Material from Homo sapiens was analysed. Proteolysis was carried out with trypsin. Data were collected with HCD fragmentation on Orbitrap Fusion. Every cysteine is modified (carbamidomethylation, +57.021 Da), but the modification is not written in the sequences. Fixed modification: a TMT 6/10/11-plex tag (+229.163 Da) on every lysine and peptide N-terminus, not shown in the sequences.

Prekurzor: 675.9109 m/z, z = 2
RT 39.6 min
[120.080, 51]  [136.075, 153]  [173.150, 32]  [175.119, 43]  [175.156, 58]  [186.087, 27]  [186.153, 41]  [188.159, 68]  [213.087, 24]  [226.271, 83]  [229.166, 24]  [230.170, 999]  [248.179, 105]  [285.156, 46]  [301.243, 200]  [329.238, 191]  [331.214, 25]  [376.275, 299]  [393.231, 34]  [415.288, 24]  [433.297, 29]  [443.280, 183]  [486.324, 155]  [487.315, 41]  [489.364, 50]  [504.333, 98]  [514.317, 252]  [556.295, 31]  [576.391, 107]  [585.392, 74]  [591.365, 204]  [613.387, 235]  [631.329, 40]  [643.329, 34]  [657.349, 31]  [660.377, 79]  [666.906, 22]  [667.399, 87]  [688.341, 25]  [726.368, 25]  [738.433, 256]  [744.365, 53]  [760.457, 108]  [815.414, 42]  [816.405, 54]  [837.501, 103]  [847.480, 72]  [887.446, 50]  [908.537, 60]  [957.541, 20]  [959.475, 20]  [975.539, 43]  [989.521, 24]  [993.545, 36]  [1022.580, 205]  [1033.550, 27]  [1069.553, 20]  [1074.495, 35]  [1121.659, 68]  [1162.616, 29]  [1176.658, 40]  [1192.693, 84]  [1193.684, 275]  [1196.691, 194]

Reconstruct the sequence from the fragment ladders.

From precursor m/z 675.9109 and charge 2+, the neutral mass comes to 1349.807 Da.

y series | from C-terminus | start H2O + H+ (19.018):
y1 376.275: +357.257 = K(+229.16)
y2 504.333: +128.058 = Q
y3 591.365: +87.032 = S
y4 738.433: +147.068 = F
y5 837.501: +99.068 = V
y6 908.537: +71.036 = A
y7 1022.580: +114.043 = N
Delta mass, final y ion to intact peptide (MH+): 328.23 = V with the terminal +229.16

The b ladder begins at 1.007 (a proton) and is read from the N-terminus:
b1 329.238: +328.231 = V with the terminal +229.16
b2 443.280: +114.042 = N
b3 514.317: +71.037 = A
b4 613.387: +99.070 = V
b5 760.457: +147.070 = F
b6 847.480: +87.023 = S
b7 975.539: +128.059 = Q
From the final b ion to the whole peptide (MH+ minus water): 357.26 = K(+229.16)

Matched peptide: VNAVFSQK. Calculated mass: 1349.807 Da.

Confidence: confident, 99%
Peak annotations: 230.170 [tag ion], 376.275 [y1], 738.433 [y4], 514.317 [b3], 613.387 [b4], 1022.580 [y7], 591.365 [y3], 301.243 [a1], 329.238 [b1], 443.280 [b2], 486.324 [a3], 760.457 [b5], 837.501 [y5], 504.333 [y2], 667.399 [precursor-17(2+)], 585.392 [a4], 847.480 [b6], 908.537 [y6], 120.080 [Imm-F], 285.156 [internal NAV], 975.539 [b7], 186.087 [internal NA], 415.288 [a2], 666.906 [precursor-18(2+)], 957.541 [b7-18]